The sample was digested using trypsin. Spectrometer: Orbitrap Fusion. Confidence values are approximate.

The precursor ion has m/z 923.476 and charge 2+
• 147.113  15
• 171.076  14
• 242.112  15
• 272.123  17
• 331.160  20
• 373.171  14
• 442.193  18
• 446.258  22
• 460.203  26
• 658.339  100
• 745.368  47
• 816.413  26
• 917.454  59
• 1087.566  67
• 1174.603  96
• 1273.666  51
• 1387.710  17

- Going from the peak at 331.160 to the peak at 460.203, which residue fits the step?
  The residue matching the gap of 129.043 is glutamate (E), residue mass 129.043.

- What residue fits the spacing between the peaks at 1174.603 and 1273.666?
  Taking the difference yields 99.063, in agreement with valine (V), residue mass 99.068.

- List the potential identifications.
  1) STAAEIVSGLTASPDGIEK | secure

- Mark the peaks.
  y1 = 147.11, b2-18 = 171.08, b3-18 = 242.11, internal-AAE = 272.12, b4 = 331.16, internal-TAAE = 373.17, b5-18 = 442.19, y4 = 446.26, b5 = 460.20, y6 = 658.34, y7 = 745.37, b9 = 816.41, y9 = 917.45, y11 = 1087.57, y12 = 1174.60, y13 = 1273.67

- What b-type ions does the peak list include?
  b4, b5 and b9.

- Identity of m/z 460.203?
  You are looking at b5 at m/z 460.203, which corresponds to the first 5 residues (STAAE), charge 1+.

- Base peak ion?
  Peak at m/z 658.339, assigned y6: the last 6 residues (PDGIEK), charge 1+.